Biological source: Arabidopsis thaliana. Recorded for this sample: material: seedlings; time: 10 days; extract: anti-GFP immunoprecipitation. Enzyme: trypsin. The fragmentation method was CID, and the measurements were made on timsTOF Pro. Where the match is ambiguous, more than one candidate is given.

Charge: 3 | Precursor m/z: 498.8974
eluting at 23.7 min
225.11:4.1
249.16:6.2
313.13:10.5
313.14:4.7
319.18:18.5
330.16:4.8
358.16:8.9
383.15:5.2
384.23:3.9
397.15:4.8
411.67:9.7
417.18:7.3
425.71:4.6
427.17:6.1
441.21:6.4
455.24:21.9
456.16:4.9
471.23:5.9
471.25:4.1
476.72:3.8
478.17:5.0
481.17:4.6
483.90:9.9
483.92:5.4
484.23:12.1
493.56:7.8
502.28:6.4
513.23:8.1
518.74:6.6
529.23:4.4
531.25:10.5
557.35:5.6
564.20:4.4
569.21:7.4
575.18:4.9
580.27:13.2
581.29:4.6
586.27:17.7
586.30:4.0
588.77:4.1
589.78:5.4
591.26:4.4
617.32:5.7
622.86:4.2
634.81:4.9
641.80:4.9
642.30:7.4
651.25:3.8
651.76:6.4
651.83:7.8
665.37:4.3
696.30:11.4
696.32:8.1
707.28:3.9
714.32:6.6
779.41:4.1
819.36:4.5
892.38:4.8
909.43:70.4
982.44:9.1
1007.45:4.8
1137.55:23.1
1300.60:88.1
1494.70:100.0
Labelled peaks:
- b(5)-H2O^2, 313.14
- y(3), 319.18
- a(2), 330.16
- b(2), 358.16
- y(4)-NH3, 417.18
- b(3), 471.23
- b(8)^2, 531.25
- b(4), 586.27
- b(9)^2, 588.77
- y(11)-H2O^2, 641.80
- y(11)-NH3^2, 642.30
- y(6), 696.30
- y(8), 909.43
- y(9)-NH3, 1007.45
- y(10), 1137.55
- y(11), 1300.60
Likeliest peptide: H(cam)YLDGRDFDGSR
Probability correct: 0.25
Other candidates: (cam)-HYLDGRDFDGSR [0.15]